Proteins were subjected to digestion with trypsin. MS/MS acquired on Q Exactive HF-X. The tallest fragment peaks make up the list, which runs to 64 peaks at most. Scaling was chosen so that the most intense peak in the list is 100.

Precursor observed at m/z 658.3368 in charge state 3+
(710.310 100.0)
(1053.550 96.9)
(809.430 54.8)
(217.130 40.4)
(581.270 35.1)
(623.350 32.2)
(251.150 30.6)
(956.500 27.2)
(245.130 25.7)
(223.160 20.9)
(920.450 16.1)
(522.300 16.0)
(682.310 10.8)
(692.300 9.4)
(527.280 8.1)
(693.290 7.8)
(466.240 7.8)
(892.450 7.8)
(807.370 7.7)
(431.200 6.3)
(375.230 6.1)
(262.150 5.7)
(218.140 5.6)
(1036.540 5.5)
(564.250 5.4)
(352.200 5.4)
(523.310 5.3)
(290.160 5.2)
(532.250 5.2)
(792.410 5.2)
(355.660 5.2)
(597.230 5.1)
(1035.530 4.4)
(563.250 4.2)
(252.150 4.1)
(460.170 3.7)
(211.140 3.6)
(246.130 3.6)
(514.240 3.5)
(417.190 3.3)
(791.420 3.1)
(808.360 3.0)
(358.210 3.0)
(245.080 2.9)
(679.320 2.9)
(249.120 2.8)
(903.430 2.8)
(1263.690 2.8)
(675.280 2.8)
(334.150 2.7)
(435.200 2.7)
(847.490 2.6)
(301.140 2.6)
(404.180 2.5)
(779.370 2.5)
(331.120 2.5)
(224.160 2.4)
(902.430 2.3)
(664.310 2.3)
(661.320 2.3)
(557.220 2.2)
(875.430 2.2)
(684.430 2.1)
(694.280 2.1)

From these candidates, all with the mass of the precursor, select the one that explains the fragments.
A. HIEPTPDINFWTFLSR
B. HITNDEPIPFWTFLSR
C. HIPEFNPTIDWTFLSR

Option B.

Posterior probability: 0.99
What each peak is:
  245.130 PF internal
  251.150 b(2)
  262.150 y(2)
  352.200 b(3)
  355.660 b(6)++
  358.210 y(3)-NH3
  375.230 y(3)
  404.180 b(7)++
  417.190 FWT-H2O internal
  435.200 FWT internal
  460.170 TNDE internal
  466.240 b(4)
  522.300 y(4)
  527.280 y(8)++
  563.250 b(5)-H2O
  564.250 b(5)-NH3
  581.270 b(5)
  623.350 y(5)
  679.320 PFWTF internal
  692.300 b(6)-H2O
  693.290 b(6)-NH3
  710.310 b(6)
  779.370 a(7)
  791.420 y(6)-H2O
  792.410 y(6)-NH3
  807.370 b(7)
  809.430 y(6)
  892.450 a(8)
  902.430 b(8)-H2O
  903.430 b(8)-NH3
  920.450 b(8)
  956.500 y(7)
  1035.530 y(8)-H2O
  1036.540 y(8)-NH3
  1053.550 y(8)
  1263.690 y(10)